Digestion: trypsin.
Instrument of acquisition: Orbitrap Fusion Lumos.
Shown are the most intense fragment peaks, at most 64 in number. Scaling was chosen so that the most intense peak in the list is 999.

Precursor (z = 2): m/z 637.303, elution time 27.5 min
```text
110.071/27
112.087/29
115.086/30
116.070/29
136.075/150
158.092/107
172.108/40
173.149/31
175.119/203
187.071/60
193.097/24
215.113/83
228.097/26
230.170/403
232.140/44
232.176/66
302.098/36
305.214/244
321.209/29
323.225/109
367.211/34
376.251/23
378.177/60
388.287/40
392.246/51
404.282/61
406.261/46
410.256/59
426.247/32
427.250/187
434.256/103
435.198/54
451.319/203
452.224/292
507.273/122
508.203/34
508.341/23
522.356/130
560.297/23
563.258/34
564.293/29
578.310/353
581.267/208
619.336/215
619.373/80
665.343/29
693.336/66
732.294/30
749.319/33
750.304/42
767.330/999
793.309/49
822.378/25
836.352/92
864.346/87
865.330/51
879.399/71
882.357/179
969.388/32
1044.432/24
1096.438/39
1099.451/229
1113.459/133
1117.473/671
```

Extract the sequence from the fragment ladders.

A precursor at m/z 637.303 with charge 2+ means a neutral mass of 1272.591 Da.

y ions in order from the C-terminus, measured from water plus a proton (19.018):
y1 175.119: +156.101 = R
y2 232.140: +57.021 = G
y4 452.224: +220.084 = possibly G + Y (order not shown)
y5 581.267: +129.043 = E
y ion 767.330: +186.063 = possibly W, or A + D, or E + G (order not shown)
y ion 882.357: +115.027 = tentatively D
The whole peptide (MH+) lies 391.24 above the last y ion, matching S with the terminal +304.21

The b ions, taken from the N-terminus, build up from a proton (1.007):
b1 392.246: +391.239 = S with the terminal +304.21
b2 507.273: +115.027 = tentatively D
b3 564.293: +57.020 = G
b4 693.336: +129.043 = E
b5 822.378: +129.042 = E
b6 879.399: +57.021 = G
MH+ less water exceeds the last b ion by 376.19, corresponding to residues not identified by this step

From b 879.399, y 232.140 and the neutral mass: 163.07 = Y

These steps get as far as (tmtpro)-S(115.027 Da)GEEGYGR, leaving the gaps open.

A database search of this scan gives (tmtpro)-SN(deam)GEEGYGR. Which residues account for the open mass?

115.027: N(deam), 115.027 by calculation
Total: 1272.591 Da calculated, 1272.591 Da from the precursor.

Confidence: near certain, 99%
Peak assignments: immonium R-NH3 at 112.087, immonium Y at 136.075, y1-NH3+ at 158.092, y1+ at 175.119, GE internal at 187.071, y2-NH3+ at 215.113, y2+ at 232.140, N(deam)GE internal at 302.098, tag ion at 305.214, y3-NH3+ at 378.177, b1+ at 392.246, y4-NH3+ at 435.198, y4+ at 452.224, b2+ at 507.273, y5-H2O+ at 563.258, b3+ at 564.293, y5+ at 581.267, a4+ at 665.343, b4+ at 693.336, y7-H2O+ at 749.319, y7-NH3+ at 750.304, y7+ at 767.330, b5+ at 822.378, y8-H2O+ at 864.346, y8-NH3+ at 865.330, b6+ at 879.399, y8+ at 882.357